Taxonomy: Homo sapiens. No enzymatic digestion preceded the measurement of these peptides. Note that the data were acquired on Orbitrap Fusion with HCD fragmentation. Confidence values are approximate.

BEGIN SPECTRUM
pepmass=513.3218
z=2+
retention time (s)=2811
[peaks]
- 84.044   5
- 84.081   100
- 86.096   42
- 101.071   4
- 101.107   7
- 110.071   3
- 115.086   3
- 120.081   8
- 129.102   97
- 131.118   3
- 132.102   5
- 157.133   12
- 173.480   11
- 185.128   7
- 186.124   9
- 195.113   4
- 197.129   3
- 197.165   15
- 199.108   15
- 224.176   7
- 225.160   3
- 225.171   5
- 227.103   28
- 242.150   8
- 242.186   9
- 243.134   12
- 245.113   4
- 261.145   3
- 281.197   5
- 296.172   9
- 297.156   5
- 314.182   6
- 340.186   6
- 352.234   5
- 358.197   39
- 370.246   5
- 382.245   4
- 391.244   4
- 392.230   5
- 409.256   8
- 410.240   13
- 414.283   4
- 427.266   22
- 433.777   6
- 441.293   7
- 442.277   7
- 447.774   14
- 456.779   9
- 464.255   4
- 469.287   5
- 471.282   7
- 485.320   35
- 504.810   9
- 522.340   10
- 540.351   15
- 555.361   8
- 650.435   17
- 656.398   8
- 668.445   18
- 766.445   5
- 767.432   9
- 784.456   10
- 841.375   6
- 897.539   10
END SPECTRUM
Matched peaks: 132.102 (y1), 261.145 (y2), 358.197 (y3), 471.282 (y4), 656.398 (y6), 784.456 (y7), 897.539 (y8), 242.186 (b2), 370.246 (b3), 427.266 (b4), 555.361 (b5), 668.445 (b6), 447.774 (b8^2), 243.134 (y2-H2O), 340.186 (y3-H2O), 766.445 (y7-H2O), 767.432 (y7-NH3), 224.176 (b2-H2O), 225.160 (b2-NH3), 352.234 (b3-H2O), 409.256 (b4-H2O), 410.240 (b4-NH3), 650.435 (b6-H2O), 101.107 (a1), 504.810 (precursor-NH3^2), 314.182 (QGK internal), 84.044 (imm. E-H2O), 84.081 (imm. K-NH3), 86.096 (imm. L/I), 101.071 (imm. Q)
Shortlist:
1. KLQGKLPEL | very high, 99%
Chemical formula: C47H84N12O13; Error: +0.9 ppm; Intensity explained: 53%; Bonds covered: 8 of 8; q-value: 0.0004; Protein match: Phosphoribosylformylglycinamidine synthase (PFAS, O15067); Taxon: Homo sapiens; Order taken from the database: none